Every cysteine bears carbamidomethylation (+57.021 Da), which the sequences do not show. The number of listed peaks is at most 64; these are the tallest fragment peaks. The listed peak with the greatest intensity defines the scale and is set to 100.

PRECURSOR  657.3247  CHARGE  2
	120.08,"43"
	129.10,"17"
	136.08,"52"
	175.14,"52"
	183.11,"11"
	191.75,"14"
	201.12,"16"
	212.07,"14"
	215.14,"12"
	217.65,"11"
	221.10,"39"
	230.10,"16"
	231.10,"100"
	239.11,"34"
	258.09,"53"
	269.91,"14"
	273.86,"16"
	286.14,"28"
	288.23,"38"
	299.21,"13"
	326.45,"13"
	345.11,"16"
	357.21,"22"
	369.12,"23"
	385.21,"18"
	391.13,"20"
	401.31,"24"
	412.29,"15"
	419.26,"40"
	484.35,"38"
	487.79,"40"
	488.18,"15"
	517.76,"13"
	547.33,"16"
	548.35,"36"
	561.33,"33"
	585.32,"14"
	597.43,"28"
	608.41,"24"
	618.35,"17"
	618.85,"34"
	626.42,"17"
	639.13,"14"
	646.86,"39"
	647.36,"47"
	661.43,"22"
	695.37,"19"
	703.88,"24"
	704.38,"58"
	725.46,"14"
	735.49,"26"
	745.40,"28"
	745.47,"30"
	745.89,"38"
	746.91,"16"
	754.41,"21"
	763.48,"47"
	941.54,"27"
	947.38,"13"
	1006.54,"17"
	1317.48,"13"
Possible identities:
* LGDVISIQPCPD - 85%
Molecular formula: C56H92N14O20S
Intensity explained: 13%
Protein match: Transitional endoplasmic reticulum ATPase (VCP, P55072)
Protein positions: 96-107
Species: Homo sapiens
Measured neutral mass: 1312.635 Da
Termini: one end was not made by the enzyme
Residues whose order the peaks leave open: L1-D3, I5-S6, I7-Q8, P11-D12
Explained peaks: 231.10 = y2; 286.14 = b3; 357.21 = a4; 385.21 = b4; 391.13 = y3; 488.18 = y4; 585.32 = b6

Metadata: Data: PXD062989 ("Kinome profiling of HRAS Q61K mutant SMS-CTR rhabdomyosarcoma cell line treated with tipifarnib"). Species sampled: Homo sapiens. The sample: strain: SMS-CTR; material: rhabdomyosarcoma cell line; genotype: HRAS Q61K mutant; extract: multiplexed kinase inhibitor bead enrichment. Protease: trypsin. Data were collected with HCD fragmentation on Q Exactive HF.